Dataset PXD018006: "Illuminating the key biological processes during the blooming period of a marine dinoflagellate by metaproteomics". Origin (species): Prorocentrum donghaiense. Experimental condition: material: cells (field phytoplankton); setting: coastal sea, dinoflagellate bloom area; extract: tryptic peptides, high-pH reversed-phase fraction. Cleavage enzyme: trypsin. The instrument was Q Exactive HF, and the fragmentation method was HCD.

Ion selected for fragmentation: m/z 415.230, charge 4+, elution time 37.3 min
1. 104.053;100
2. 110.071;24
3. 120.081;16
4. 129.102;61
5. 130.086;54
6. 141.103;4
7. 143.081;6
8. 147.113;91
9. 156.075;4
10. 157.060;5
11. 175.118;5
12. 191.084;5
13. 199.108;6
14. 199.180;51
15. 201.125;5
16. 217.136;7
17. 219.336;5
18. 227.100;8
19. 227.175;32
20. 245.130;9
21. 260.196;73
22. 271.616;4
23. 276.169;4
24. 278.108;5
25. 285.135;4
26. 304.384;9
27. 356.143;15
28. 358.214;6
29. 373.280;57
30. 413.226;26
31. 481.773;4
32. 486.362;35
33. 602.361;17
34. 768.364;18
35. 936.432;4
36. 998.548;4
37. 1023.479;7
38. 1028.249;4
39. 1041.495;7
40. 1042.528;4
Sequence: KFHPEEVSSMILLK (prob. 99%)
Formula: C76H124N18O21S
Intensity explained: 88%
Order not shown by the fragments: K1-F2, P4-E6, V7-S9
Peak labels:
1. 104.053;100 = M immonium
2. 110.071;24 = H immonium
3. 120.081;16 = F immonium
4. 129.102;61 = y1-H2O
5. 130.086;54 = y1-NH3
6. 141.103;4 = ?
7. 143.081;6 = ?
8. 147.113;91 = y1
9. 156.075;4 = ?
10. 157.060;5 = ?
11. 175.118;5 = ?
12. 191.084;5 = ?
13. 199.108;6 = int. PE-CO
14. 199.180;51 = int. IL-CO
15. 201.125;5 = ?
16. 217.136;7 = int. MI-CO
17. 219.336;5 = ?
18. 227.100;8 = int. PE
19. 227.175;32 = int. IL
20. 245.130;9 = int. MI
21. 260.196;73 = y2
22. 271.616;4 = ?
23. 276.169;4 = b2
24. 278.108;5 = ?
25. 285.135;4 = int. FH
26. 304.384;9 = ?
27. 356.143;15 = int. PEE
28. 358.214;6 = int. MIL
29. 373.280;57 = y3
30. 413.226;26 = b3
31. 481.773;4 = ?
32. 486.362;35 = y4
33. 602.361;17 = ?
34. 768.364;18 = b6
35. 936.432;4 = ?
36. 998.548;4 = ?
37. 1023.479;7 = b9-H2O
38. 1028.249;4 = ?
39. 1041.495;7 = b9
40. 1042.528;4 = ?